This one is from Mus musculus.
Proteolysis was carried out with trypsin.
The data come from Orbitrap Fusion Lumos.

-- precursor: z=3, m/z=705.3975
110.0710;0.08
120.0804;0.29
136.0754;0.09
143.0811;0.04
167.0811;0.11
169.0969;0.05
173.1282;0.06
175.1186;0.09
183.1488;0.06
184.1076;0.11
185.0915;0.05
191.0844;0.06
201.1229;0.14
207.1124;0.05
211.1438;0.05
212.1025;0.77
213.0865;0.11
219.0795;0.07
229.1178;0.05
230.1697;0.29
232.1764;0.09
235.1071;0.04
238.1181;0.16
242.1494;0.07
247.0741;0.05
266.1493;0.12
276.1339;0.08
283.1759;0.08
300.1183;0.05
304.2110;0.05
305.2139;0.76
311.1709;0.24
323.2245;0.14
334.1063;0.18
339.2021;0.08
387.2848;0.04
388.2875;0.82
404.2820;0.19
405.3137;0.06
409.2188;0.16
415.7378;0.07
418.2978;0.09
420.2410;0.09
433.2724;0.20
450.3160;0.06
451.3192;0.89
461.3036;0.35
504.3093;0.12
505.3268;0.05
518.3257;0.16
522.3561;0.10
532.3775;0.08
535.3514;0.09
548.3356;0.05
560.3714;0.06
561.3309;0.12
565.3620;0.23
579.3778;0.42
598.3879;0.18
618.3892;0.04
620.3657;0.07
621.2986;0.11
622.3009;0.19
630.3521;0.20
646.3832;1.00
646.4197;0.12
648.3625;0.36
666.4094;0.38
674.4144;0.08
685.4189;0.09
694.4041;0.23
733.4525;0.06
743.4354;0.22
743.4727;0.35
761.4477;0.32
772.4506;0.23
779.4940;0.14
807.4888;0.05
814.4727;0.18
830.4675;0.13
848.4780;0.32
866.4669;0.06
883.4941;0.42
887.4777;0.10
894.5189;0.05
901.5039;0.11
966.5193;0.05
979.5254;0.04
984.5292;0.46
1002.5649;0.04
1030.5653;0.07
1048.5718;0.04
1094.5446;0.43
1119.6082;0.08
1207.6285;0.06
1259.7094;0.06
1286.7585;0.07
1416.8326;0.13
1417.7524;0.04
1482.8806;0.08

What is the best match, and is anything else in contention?
1. (+304.21)-QAGSISMDLQLTNK(+304.21): 99%

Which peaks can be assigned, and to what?
451.3192 (y1); 565.3620 (y2); 666.4094 (y3); 779.4940 (y4); 433.2724 (b1); 504.3093 (b2); 561.3309 (b3); 648.3625 (b4); 761.4477 (b5); 848.4780 (b6); 979.5254 (b7); 1094.5446 (b8); 1207.6285 (b9); 548.3356 (y2-NH3); 630.3521 (b4-H2O); 743.4354 (b5-H2O); 830.4675 (b6-H2O); 620.3657 (a4); 733.4525 (a5); 334.1063 (internal SMD); 305.2139 (intact tag)

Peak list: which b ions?
b1, b2, b3, b4, b5, b6, b7, b8 and b9.

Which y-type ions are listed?
y1, y2, y3 and y4.

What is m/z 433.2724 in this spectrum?
What appears at m/z 433.2724 is b1, namely the first residue (Q), charge 1+.